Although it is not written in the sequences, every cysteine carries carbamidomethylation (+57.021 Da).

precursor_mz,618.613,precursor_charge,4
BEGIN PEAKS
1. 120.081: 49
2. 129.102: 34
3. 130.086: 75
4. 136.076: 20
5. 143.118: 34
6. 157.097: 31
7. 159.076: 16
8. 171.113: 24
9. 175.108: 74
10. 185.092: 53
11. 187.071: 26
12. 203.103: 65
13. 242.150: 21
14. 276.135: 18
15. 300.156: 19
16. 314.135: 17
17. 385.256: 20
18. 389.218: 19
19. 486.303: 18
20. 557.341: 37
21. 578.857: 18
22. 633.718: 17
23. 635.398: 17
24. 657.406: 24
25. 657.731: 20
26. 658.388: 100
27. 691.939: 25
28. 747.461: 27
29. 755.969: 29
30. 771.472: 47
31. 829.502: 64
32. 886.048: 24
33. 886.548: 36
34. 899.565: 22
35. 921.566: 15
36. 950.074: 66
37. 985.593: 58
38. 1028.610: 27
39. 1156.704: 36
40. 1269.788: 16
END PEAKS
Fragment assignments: y3 +PLR (385.256) | y4 +T (486.303) | y5 +A (557.341) | y6 +T (658.388) | y7 +I (771.472) | y8 +K (899.565) | y9 +E (1028.610) | y10 +K (1156.704) | y10^2 (578.857) | y11 +I (1269.788) | y11^2 (635.398) | y12^2 +L (691.939) | y13^2 +Q (755.969) | y14^2 +F (829.502) | y15^2 +L (886.048) | y16^2 +A (921.566) | y17^2 +G (950.074) | y17^3 (633.718) | y18^2 +A (985.593) | b2 +TT (203.103) | y13-NH3^2 (747.461) | b2-H2O (185.092) | b3-H2O (314.135) | a2 (175.108) | internal-GL-CO (143.118) | internal-EG-CO (159.076) | internal-GL (171.113) | internal-EG (187.071) | internal-QL (242.150) | internal-FQ (276.135) | internal-EGL (300.156) | internal-LFQ (389.218) | imm(F) (120.081) | y15^2 isotope (886.548)
Best candidate: TTEGLAGALFQLIKEKITATPLR - firm
PTMs: none; Formula: C112H191N29O33; Calculated monoisotopic mass: 2470.4159 Da; Explained intensity: 85%; Bonds covered: 17 of 22; Residues the ladder does not order: E3-L5, P21-R23

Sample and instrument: Digested with trypsin. For these measurements the instrument was Orbitrap Exploris 480 and fragmentation was done by HCD.